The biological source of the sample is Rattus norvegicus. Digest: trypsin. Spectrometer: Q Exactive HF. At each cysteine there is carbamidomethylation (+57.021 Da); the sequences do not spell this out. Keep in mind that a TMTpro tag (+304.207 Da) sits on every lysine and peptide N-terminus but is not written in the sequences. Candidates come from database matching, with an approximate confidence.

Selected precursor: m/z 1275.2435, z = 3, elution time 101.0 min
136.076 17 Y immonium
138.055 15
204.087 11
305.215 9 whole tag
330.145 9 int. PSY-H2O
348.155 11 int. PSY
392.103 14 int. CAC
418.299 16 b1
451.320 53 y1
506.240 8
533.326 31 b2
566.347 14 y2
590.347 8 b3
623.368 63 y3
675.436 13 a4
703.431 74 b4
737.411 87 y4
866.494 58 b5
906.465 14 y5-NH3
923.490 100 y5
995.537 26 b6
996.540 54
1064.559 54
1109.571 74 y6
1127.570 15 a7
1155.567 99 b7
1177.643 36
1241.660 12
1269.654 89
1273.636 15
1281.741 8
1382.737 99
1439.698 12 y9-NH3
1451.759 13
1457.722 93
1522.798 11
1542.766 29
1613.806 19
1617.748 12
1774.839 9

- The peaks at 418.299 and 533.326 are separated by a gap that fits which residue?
  The interval measures 115.027 and matches aspartate (D), residue mass 115.027.

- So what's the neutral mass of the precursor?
  By the relation M = (m/z − 1.00728) × 3, M is 3822.709 Da.

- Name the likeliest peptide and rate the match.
  LDGLYECILCACCSTSCPSYWWNGDK
Confidence in the match: 0.99

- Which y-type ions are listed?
  y1, y2, y3, y4, y5 and y6.

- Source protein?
  Succinate dehydrogenase [ubiquinone] iron-sulfur subunit, mitochondrial (Sdhb, P21913), residues 182 to 207 (other genes whose proteins hold it: 1).

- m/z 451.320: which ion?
  m/z 451.320 = y1; the last residue (K), charge 1+.